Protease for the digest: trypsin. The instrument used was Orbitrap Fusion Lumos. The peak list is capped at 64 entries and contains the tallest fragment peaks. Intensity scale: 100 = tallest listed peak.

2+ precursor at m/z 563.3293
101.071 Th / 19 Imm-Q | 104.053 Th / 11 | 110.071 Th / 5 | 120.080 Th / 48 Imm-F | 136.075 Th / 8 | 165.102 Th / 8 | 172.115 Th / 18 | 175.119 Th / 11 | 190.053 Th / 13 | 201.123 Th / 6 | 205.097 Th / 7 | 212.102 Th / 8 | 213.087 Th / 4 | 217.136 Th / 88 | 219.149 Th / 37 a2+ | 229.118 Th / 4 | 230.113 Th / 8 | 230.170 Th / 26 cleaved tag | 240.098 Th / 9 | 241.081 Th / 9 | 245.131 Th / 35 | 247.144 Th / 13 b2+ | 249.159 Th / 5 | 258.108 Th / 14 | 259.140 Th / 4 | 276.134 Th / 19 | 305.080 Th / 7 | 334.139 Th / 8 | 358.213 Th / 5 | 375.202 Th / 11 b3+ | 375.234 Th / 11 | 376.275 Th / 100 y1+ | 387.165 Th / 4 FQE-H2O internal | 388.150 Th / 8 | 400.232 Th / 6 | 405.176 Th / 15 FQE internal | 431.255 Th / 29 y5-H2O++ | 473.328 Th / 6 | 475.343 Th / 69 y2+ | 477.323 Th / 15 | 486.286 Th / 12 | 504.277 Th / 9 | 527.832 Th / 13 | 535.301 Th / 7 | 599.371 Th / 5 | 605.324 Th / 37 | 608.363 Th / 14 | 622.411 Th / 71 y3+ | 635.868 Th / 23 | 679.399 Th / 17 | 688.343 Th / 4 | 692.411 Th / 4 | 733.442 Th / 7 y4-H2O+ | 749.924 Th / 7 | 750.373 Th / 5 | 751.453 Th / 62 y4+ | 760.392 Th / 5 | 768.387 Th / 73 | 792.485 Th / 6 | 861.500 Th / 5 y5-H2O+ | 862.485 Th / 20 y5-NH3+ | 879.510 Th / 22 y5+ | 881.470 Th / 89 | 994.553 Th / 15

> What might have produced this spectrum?
VFQEFVK[TMT6plex] (confidence 99%)